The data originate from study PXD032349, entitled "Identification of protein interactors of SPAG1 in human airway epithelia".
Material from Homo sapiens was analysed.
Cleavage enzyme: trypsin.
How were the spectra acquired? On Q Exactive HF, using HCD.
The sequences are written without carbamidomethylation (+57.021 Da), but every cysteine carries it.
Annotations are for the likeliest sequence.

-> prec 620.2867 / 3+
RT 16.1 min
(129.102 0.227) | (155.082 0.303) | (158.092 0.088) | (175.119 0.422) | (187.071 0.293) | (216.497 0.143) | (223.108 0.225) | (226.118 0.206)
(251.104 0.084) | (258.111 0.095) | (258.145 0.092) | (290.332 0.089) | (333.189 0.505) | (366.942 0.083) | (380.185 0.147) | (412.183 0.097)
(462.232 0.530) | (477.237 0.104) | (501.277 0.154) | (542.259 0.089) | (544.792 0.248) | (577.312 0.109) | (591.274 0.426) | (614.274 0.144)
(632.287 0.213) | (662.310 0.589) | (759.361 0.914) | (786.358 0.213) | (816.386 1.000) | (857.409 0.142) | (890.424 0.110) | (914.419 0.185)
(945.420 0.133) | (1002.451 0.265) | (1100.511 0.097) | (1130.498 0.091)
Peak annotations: 175.12 (y1) | 333.19 (y3) | 462.23 (y4) | 591.27 (y5) | 662.31 (y6) | 759.36 (y7) | 380.19 (y7 2+) | 816.39 (y8) | 945.42 (y9) | 1002.45 (y10) | 1130.50 (y12) | 614.27 (y13 2+) | 258.15 (b2) | 632.29 (b6) | 786.36 (b8) | 857.41 (b9) | 914.42 (b10) | 158.09 (y1-NH3) | 223.11 (y4-NH3 2+) | 155.08 (PG internal) | 187.07 (GE internal) | 226.12 (PGA internal) | 258.11 (AGE internal) | 412.18 (PGAGE internal)
Peptide call: KEEASSPGAGEGPAEEGTR
How sure: secure
Alternative assignments: none in contention
Formula: C74H119N23O33
Calculated mass: 1857.8341 Da
Error: +2.3 ppm
Intensity explained: 83%
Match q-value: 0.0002
Protein: Protein FAM83H (FAM83H, Q6ZRV2)
Protein's organism: Homo sapiens
Order not shown by the fragments: K1-E2, E3-S6, G17-T18